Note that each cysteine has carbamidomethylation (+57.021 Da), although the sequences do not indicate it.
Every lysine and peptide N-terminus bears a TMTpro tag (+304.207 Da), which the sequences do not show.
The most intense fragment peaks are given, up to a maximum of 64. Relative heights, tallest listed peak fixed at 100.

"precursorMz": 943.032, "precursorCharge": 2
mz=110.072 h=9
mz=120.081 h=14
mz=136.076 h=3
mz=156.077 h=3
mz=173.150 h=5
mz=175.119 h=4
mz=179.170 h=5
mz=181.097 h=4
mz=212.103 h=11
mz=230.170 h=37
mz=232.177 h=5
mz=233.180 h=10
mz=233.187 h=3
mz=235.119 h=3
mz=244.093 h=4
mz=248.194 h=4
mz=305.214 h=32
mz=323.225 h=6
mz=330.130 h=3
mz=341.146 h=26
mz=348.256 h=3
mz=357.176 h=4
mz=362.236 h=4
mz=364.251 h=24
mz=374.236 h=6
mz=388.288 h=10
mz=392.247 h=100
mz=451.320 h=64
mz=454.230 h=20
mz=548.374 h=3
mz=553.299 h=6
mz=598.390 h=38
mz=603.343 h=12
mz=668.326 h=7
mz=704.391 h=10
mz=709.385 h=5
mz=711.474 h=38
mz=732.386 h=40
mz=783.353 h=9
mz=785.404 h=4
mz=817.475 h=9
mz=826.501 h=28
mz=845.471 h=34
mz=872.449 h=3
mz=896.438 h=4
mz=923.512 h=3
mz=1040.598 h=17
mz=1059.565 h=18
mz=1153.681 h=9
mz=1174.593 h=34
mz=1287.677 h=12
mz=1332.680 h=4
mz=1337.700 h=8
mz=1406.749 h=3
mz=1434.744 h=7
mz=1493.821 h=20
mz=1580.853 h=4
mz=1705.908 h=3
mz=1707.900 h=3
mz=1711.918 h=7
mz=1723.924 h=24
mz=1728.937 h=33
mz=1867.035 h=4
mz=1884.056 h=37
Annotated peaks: immonium F at 120.081, internal PN at 212.103, internal NE at 244.093, cleaved tag at 305.214, internal VDD at 330.130, internal PNE at 341.146, internal NEL at 357.176, a1+ at 364.251, b1+ at 392.247, y1+ at 451.320, internal PNEL at 454.230, internal PNELV at 553.299, y2+ at 598.390, b3+ at 603.343, internal PNELVD at 668.326, a4+ at 704.391, y3+ at 711.474, b4+ at 732.386, a5+ at 817.475, y4+ at 826.501, b5+ at 845.471, y5-H2O+ at 923.512, y6+ at 1040.598, b7+ at 1059.565, y7+ at 1153.681, b8+ at 1174.593, b9+ at 1287.677, a10+ at 1406.749, b10+ at 1434.744, y10+ at 1493.821
Sequence: SPNELVDDLFK, probability 99%
Formula: C73[13C]14H139N15[15N]4O26
Bonds covered: 8 of 10
From protein: NSFL1 cofactor p47 (NSFL1C, Q9UNZ2)
Observed mass: 1884.049 Da
Residues the ladder does not order: P2-N3, V6-D7

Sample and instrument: This one is from Homo sapiens. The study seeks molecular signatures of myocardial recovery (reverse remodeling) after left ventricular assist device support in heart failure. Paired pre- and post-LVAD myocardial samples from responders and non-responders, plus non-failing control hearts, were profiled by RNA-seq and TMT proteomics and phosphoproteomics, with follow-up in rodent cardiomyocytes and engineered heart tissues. Digestion: trypsin. Acquisition instrument: Q Exactive HF-X. Fragment peaks have been charge-reduced to 1+ wherever their charge could be determined.